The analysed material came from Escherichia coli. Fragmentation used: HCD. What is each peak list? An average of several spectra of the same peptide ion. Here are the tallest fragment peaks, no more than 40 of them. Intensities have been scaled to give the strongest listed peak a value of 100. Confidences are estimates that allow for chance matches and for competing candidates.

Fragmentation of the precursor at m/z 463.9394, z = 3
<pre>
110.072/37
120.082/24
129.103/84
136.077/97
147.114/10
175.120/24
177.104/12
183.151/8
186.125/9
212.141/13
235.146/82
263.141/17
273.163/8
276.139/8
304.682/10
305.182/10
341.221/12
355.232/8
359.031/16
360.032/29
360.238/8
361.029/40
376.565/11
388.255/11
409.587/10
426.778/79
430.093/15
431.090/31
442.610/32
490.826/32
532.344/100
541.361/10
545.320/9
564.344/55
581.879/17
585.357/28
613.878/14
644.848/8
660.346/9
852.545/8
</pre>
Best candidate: YVM(+15.99)KPTLPIRR (99%)
Formula: C63H108N18O15S
Order not shown by the fragments: P5-L7, P8-R10
Fragment ions: {"136.077": "immonium Y", "175.120": "y1", "235.146": "a2", "263.141": "b2", "276.139": "int. M(+15.99)K", "376.565": "y9 3+", "409.587": "y10 3+", "426.778": "y7 2+", "442.610": "parent-CH4SO 3+", "490.826": "y8 2+", "532.344": "y9-CH4SO 2+", "541.361": "y4", "564.344": "y9 2+", "581.879": "y10-CH4SO 2+", "613.878": "y10 2+", "852.545": "y7"}